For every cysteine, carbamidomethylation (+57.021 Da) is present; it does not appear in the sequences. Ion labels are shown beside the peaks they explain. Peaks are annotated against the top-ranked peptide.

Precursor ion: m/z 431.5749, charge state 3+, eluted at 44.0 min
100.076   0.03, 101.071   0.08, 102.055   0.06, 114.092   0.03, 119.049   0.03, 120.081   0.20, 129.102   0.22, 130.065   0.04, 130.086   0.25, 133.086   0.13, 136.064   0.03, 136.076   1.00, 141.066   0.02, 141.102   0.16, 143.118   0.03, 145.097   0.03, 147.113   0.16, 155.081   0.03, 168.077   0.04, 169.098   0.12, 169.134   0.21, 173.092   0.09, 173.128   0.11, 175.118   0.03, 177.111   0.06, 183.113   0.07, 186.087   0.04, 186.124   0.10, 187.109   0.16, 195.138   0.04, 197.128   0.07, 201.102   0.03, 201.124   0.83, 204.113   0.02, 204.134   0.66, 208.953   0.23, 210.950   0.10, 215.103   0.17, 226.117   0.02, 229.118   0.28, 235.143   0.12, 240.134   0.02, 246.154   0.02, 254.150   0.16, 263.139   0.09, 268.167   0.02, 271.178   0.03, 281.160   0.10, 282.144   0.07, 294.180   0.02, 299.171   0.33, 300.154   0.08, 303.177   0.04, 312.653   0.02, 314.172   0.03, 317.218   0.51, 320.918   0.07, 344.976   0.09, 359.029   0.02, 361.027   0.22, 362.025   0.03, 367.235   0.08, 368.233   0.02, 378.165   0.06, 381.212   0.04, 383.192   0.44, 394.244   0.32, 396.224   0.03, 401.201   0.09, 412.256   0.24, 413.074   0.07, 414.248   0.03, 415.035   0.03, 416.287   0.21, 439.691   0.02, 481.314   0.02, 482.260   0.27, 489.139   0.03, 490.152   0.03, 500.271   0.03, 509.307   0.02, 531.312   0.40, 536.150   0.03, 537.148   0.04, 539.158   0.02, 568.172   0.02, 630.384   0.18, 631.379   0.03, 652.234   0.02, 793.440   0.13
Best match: unassigned
Neutral mass: 1291.703 Da

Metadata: Species of origin: Homo sapiens. Proteolysis was carried out with trypsin. Instrument for these spectra: Q Exactive.